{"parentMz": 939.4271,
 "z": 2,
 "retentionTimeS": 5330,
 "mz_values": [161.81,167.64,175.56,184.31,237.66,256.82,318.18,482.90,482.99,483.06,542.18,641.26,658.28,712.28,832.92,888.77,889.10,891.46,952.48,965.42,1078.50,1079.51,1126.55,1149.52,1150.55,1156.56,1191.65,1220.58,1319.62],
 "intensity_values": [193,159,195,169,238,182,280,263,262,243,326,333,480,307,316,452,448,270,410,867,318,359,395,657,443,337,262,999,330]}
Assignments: 318.18 [y4+], 965.42 [y9+], 1078.50 [y10+ +L], 1220.58 [y12+ +AA], 658.28 [b7+], 542.18 [b6-NH3+], 1079.51 [y10+ 13C]
Sequences that fit:
  SGNDANVAALGEM(ox)WQGGGK, 90%
Error: +1.2 ppm; Share of listed intensity explained: 35%; Observed mass: 1876.840 Da; Order not shown by the fragments: S1-V7, G11-Q15, G16-K19

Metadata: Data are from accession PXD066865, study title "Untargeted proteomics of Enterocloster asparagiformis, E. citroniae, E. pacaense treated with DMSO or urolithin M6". Experimental condition: material: cell lysate; treatment: vehicle (DMSO); time: 4 h. Cleaved with trypsin. The data come from Orbitrap Fusion.